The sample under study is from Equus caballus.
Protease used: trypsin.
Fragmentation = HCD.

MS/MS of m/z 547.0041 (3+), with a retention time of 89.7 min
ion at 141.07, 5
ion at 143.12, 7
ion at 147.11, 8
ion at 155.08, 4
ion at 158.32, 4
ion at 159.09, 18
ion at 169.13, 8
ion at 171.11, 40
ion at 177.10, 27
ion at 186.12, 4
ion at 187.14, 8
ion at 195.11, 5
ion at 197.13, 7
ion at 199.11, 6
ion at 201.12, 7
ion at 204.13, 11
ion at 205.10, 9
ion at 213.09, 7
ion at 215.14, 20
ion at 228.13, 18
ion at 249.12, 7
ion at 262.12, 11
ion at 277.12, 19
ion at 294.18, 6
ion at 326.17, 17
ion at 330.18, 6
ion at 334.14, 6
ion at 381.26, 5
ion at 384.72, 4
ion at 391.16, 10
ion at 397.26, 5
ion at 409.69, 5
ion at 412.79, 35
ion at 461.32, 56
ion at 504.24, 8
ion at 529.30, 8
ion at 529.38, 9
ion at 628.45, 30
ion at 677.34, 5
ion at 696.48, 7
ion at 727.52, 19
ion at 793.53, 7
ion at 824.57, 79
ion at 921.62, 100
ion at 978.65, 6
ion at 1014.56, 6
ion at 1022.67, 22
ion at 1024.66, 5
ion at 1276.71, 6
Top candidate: LGGFEITPPVVLRLK
Assignment confidence: 99%
Formula: C78H131N19O19
Precursor error: +2.2 ppm
Bond coverage: 10 of 14
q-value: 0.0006
Assigned peaks: a2 = 143.12, y1 = 147.11, internal PV-CO = 169.13, b2 = 171.11, internal GF-CO = 177.10, internal IT-CO = 187.14, internal PP = 195.11, internal PV = 197.13, internal TP = 199.11, internal GF = 205.10, internal IT = 215.14, b3 = 228.13, internal FE-CO = 249.12, internal GGF = 262.12, internal FE = 277.12, internal PPV = 294.18, internal GFE = 334.14, internal GGFE = 391.16, y7²⁺ = 412.79, y8²⁺ = 461.32, b5 = 504.24, y4 = 529.38, y5 = 628.45, y6 = 727.52, y7 = 824.57, y8 = 921.62, y9 = 1022.67